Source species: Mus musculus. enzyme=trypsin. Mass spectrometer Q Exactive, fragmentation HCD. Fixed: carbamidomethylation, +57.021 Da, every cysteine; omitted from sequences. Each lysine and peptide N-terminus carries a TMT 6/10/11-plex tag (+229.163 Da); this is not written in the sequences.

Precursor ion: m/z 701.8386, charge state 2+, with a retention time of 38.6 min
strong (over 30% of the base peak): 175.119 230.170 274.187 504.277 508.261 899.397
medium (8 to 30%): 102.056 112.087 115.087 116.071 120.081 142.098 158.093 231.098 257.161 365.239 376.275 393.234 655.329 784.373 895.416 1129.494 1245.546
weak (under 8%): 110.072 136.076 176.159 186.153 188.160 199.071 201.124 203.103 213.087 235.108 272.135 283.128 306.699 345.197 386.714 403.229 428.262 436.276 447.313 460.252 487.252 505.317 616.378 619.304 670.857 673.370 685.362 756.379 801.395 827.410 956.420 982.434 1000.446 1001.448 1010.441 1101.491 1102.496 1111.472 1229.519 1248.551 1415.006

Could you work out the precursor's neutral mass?
From (m/z − 1.00728) × 2 we get 1401.663 Da.

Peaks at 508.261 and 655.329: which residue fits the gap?
With a residue mass of 147.068, phenylalanine (F) matches the gap of 147.068.

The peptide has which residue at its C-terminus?
It is arginine (R).

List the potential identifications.
* YDFEDTEVR | very strong

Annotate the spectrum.
175.119 -> y1; 274.187 -> y2; 403.229 -> y3; 504.277 -> y4; 619.304 -> y5; 895.416 -> y7; 1010.441 -> y8; 393.234 -> b1; 508.261 -> b2; 655.329 -> b3; 784.373 -> b4; 899.397 -> b5; 1000.446 -> b6; 1129.494 -> b7; 158.093 -> y1-NH3; 257.161 -> y2-NH3; 487.252 -> y4-NH3; 982.434 -> b6-H2O; 1111.472 -> b7-H2O; 365.239 -> a1; 756.379 -> a4; 1101.491 -> a7; 203.103 -> TE-CO internal; 213.087 -> TE-H2O internal; 231.098 -> TE internal; 102.056 -> Imm-E; 112.087 -> Imm-R-NH3; 120.081 -> Imm-F; 136.076 -> Imm-Y; 230.170 -> intact tag; 1102.496 -> a7 isotope

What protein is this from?
Voltage-dependent L-type calcium channel subunit alpha-1S (Cacna1s, Q02789), residues 585 to 593.